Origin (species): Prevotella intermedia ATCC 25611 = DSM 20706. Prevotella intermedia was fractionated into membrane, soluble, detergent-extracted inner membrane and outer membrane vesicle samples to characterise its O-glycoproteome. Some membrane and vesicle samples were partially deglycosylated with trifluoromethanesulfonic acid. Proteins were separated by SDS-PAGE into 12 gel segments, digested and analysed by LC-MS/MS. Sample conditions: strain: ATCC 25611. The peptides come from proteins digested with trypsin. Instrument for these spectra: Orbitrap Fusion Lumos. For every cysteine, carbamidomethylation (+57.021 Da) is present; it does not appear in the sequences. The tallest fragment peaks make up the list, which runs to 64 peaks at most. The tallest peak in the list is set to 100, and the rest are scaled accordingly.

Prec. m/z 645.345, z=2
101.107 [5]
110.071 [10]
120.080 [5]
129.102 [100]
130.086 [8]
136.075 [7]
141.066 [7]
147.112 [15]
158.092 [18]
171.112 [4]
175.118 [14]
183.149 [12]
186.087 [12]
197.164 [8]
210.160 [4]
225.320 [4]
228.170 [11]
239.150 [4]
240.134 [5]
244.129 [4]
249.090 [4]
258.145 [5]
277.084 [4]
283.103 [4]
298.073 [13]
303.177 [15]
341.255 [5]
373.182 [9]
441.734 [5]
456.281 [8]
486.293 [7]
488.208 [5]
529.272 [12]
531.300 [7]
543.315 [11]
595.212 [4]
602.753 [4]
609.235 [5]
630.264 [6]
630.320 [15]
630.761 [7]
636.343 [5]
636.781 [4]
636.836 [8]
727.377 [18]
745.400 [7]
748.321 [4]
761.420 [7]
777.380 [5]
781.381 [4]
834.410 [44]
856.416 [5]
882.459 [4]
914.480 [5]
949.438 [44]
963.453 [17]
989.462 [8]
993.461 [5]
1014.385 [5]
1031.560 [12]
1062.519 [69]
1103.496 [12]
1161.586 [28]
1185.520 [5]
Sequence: KVLDGFTPEQR, probability 99%
PTMs: none | Bond coverage: 9 of 10 | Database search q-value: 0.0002 | Measured neutral mass: 1288.675 Da
Matched peaks: 101.107 -> a(1), 120.080 -> imm(F), 158.092 -> y(1)-NH3, 175.118 -> y(1), 210.160 -> b(2)-H2O, 228.170 -> b(2), 303.177 -> y(2), 341.255 -> b(3), 456.281 -> b(4), 529.272 -> y(4), 630.320 -> y(5), 636.343 -> precursor-H2O²⁺, 636.836 -> precursor-NH3²⁺, 761.420 -> b(7), 777.380 -> y(6), 834.410 -> y(7), 949.438 -> y(8), 1062.519 -> y(9), 1161.586 -> y(10)